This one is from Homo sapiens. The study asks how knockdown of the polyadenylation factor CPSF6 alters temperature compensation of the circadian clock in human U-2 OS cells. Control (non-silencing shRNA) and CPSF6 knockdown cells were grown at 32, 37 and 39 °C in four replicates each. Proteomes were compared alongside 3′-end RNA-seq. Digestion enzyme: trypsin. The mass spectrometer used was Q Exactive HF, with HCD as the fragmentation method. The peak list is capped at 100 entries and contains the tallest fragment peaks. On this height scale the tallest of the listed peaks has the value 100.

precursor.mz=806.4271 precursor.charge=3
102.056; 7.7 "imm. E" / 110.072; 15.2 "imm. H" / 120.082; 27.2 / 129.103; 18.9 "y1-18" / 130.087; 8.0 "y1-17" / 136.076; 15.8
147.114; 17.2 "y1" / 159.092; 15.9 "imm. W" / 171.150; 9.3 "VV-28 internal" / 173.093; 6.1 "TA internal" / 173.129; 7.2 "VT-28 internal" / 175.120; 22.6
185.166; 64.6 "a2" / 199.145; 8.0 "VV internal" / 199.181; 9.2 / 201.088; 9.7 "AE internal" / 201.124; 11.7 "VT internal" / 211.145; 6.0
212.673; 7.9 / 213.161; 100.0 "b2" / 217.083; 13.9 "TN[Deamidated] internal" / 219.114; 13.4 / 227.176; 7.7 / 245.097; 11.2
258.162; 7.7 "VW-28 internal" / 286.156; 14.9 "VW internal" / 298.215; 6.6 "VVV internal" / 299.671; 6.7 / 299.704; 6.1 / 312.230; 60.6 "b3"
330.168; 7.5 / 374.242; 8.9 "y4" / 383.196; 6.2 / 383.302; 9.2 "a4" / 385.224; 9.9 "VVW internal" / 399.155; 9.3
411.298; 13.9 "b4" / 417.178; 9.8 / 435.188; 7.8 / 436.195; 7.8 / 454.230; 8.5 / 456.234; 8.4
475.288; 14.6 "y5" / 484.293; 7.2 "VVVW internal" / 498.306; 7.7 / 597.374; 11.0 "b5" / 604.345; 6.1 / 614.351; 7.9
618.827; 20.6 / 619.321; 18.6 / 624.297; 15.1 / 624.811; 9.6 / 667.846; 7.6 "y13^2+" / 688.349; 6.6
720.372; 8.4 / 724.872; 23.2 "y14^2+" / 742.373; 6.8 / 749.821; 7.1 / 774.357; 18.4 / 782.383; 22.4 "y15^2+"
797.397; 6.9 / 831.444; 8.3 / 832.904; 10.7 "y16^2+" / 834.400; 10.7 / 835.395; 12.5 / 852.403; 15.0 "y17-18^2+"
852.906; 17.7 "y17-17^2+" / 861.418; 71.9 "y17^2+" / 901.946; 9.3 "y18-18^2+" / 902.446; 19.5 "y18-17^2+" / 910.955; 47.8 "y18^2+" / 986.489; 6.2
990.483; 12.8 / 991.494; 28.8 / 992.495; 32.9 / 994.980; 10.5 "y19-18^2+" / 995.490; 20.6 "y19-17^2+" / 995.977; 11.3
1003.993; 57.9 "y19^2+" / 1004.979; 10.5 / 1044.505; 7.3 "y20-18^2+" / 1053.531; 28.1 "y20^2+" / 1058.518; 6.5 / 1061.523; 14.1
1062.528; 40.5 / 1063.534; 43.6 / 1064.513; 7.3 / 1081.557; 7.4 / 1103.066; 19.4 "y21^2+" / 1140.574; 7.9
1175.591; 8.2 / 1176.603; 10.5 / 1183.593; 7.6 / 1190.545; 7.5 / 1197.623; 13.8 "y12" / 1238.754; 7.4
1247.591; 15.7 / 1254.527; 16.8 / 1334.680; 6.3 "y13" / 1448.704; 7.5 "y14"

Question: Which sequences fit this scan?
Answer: IVVVWVGTN[Deamidated]NHGHTAEQVTGGIK
Certainty: 0.85
Could also be: IVVVWVGTNN[Deamidated]HGHTAEQVTGGIK [0.15]
Too few site-determining ions to place the modification firmly.

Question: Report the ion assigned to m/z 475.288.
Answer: m/z 475.288 is identified as y5, representing the last 5 residues (TGGIK), charge 1+.

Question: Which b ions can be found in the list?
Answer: b2, b3, b4 and b5.

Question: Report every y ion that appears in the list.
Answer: y1, y4, y5, y12, y13, y14, y15, y16, y17, y18, y19, y20 and y21.